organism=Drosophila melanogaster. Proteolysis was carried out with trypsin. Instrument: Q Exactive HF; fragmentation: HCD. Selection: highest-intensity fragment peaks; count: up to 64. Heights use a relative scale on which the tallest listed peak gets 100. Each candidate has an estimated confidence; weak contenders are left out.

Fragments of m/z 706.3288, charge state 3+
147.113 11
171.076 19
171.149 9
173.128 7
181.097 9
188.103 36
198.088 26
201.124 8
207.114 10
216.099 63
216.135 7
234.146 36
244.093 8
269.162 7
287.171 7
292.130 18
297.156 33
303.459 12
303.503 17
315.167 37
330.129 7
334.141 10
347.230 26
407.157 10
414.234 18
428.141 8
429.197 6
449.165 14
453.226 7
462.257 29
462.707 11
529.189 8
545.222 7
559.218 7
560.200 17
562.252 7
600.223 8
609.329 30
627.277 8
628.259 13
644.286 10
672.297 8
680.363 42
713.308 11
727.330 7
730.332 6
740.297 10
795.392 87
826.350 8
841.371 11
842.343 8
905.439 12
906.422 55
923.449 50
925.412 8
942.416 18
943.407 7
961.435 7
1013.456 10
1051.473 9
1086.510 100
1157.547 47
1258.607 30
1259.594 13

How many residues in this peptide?
Number of residues: 19.

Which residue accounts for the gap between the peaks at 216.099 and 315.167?
It works out to 99.068, which fits valine (V) (residue mass 99.068).

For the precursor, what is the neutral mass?
2115.965 Da. Working: subtract the proton mass 1.00728 from the m/z, then multiply by 3.

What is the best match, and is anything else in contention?
NTVVDDSQTAYQDAFDISK
Match confidence: confident, 99%

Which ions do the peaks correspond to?
mz,ion
1086.510,y9
795.392,y7
216.099,b2
906.422,y8-NH3
923.449,y8
1157.547,y10
680.363,y6
315.167,b3
188.103,a2
234.146,y2
297.156,b3-H2O
1258.607,y11
609.329,y5
462.257,y4
347.230,y3
198.088,b2-H2O
292.130,YQ internal
942.416,b9-H2O
414.234,b4
449.165,DAFD internal
905.439,y8-H2O
147.113,y1
713.308,b7-H2O
841.371,b8-H2O
334.141,DAF internal
644.286,b6
407.157,YQD internal
1013.456,b10-H2O
244.093,QD internal
201.124,TV internal
330.129,VDD internal
216.135,y2-H2O
173.128,TV-CO internal
943.407,b9-NH3
453.226,y8-H2O++
287.171,a3
429.197,VVDD internal

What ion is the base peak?
For m/z 1086.510, the assignment is y9: the last 9 residues (YQDAFDISK), charge 1+.